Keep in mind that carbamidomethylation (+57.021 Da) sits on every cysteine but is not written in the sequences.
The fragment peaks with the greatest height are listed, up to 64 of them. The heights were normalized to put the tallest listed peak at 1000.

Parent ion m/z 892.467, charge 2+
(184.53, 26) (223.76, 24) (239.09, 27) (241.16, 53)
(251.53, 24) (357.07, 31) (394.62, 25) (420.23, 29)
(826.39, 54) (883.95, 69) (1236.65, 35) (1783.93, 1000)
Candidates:
- MQLGGRLFYIGAGTSGR - low
Neutral mass: 1782.919 Da
Fragment annotation: 420.23 [y4]; 883.95 [precursor-NH3^2]; 1236.65 [b11]; 1783.93 [precursor]

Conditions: The material is from Flavobacterium johnsoniae. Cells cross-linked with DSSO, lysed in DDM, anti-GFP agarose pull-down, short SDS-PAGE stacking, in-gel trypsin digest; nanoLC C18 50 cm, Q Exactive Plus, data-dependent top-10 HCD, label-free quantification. The sample: strain: CJ1827 (streptomycin-resistant derivative of ATCC 17061); material: cell lysate; medium: Casitone Yeast Extract (CYE); extract: anti-GFP co-immunoprecipitation after DSSO cross-linking. Proteins were digested with trypsin. Instrument of acquisition: Q Exactive Plus. The software merged each recognised isotope cluster into one peak at charge 1.